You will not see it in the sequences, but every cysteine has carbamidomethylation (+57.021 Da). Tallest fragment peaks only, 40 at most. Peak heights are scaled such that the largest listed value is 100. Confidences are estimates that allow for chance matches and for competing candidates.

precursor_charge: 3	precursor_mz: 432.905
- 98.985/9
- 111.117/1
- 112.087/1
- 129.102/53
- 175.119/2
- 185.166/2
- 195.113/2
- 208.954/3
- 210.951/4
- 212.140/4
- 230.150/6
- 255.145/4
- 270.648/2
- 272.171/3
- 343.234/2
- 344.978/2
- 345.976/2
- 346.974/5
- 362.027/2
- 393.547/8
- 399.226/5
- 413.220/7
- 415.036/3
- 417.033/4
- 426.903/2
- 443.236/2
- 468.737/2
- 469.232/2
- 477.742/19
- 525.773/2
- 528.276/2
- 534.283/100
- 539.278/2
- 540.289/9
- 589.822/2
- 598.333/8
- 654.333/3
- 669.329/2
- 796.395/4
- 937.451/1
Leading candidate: TKIEREPGNPR
Certainty: 0.99
Modifications: none
Chemical formula: C54H93N19O18
Calculated mass: 1295.6946 Da
Bond coverage: 9 of 10
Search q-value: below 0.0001
Protein match: Sensory transduction protein RegX3 (phoB, Q0RS32)
Protein positions: 202-212
Peak labels:
112.087 → imm(R-NH3)
175.119 → y1
212.140 → b2-H2O
230.150 → b2
255.145 → y2-NH3
270.648 → y5^2+
272.171 → y2
343.234 → b3
399.226 → y10^3+
413.220 → y7^2+
426.903 → precursor-H2O^3+
443.236 → y4
468.737 → y8-H2O^2+
469.232 → y8-NH3^2+
477.742 → y8^2+
525.773 → y9-NH3^2+
528.276 → internal IERE
534.283 → y9^2+
540.289 → y5
589.822 → y10-NH3^2+
598.333 → y10^2+
669.329 → y6
937.451 → y8-NH3

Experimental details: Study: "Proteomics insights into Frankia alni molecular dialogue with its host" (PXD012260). The sample was prepared from Frankia alni ACN14a. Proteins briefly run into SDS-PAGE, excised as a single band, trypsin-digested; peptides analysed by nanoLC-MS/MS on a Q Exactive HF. Sample details: strain: ACN14a. Digestion of the proteins employed trypsin.